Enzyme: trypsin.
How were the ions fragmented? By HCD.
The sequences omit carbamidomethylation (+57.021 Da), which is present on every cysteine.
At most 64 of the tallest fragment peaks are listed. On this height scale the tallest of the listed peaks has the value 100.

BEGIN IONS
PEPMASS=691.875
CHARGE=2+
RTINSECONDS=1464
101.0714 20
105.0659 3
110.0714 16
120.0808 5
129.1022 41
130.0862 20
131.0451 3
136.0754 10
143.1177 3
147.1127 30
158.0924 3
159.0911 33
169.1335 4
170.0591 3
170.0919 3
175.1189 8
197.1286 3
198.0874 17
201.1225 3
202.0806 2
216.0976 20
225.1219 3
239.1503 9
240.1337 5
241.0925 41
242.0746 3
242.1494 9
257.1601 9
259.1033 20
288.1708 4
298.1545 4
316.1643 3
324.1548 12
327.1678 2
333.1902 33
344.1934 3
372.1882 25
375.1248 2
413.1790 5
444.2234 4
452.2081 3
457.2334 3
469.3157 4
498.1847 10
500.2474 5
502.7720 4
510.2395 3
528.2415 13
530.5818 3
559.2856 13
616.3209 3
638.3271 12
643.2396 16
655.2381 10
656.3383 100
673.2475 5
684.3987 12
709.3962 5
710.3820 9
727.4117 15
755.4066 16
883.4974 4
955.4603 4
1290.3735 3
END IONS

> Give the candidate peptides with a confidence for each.
[+43.0058]-SQLQKVPPEWK
Estimated confidence: secure, 99%

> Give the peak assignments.
imm(Q) = 101.0714; y1-H2O = 129.1022; y1-NH3 = 130.0862; b1 = 131.0451; y1 = 147.1127; imm(W) = 159.0911; internal VP-CO = 169.1335; internal VP = 197.1286; b2-H2O = 241.0925; b2-NH3 = 242.0746; internal QL = 242.1494; internal QK = 257.1601; b2 = 259.1033; y2-NH3 = 316.1643; internal PPE = 324.1548; y2 = 333.1902; a3 = 344.1934; b3 = 372.1882; internal PEW = 413.1790; y3-H2O = 444.2234; internal LQKV = 469.3157; b4 = 500.2474; y4 = 559.2856; y5-H2O = 638.3271; y5 = 656.3383; b6-H2O = 709.3962; b6-NH3 = 710.3820; b6 = 727.4117; y6 = 755.4066; y7 = 883.4974

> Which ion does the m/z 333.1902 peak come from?
Identity of m/z 333.1902: y2 - the last 2 residues (WK), charge 1+.

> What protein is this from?
Fibrinogen alpha chain (FGA, P02671), residues 239 to 249.

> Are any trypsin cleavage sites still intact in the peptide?
1 skipped, after K5.